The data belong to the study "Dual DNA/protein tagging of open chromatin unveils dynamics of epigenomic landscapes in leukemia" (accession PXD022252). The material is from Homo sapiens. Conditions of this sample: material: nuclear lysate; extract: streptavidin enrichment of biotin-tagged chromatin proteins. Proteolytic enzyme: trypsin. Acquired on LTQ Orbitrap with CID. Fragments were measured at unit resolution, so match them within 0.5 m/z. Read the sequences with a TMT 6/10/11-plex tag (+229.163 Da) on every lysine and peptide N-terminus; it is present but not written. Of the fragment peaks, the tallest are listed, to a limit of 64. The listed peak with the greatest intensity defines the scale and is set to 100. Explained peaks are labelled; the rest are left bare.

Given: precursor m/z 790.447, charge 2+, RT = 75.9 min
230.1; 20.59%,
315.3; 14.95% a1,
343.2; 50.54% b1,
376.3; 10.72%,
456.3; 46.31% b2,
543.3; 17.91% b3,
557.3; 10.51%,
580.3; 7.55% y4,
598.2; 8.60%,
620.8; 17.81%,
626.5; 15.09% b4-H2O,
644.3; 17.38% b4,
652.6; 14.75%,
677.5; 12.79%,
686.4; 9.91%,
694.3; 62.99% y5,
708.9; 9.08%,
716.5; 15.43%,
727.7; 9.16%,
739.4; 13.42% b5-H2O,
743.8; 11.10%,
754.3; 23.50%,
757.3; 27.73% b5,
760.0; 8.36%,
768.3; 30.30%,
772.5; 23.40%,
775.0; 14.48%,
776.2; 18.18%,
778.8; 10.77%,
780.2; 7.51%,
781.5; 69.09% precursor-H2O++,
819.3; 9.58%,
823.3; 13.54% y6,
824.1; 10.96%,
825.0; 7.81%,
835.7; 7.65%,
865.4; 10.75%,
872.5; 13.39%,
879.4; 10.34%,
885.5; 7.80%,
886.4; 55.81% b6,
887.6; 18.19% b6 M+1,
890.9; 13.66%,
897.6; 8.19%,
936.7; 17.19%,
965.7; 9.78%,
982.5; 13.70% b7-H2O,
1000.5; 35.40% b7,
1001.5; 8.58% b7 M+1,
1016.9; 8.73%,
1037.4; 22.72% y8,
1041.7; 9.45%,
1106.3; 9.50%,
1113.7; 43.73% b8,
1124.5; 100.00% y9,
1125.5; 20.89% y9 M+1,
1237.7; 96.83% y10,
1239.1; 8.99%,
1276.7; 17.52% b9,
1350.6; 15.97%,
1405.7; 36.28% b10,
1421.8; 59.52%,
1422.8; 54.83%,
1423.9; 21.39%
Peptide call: LISTLENLYER [near certain]
Modifications: only the fixed ones
Calculated mass: 1578.8820 Da
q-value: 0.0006
Species: Homo sapiens
Measured neutral mass: 1578.879 Da
Order taken from the database: none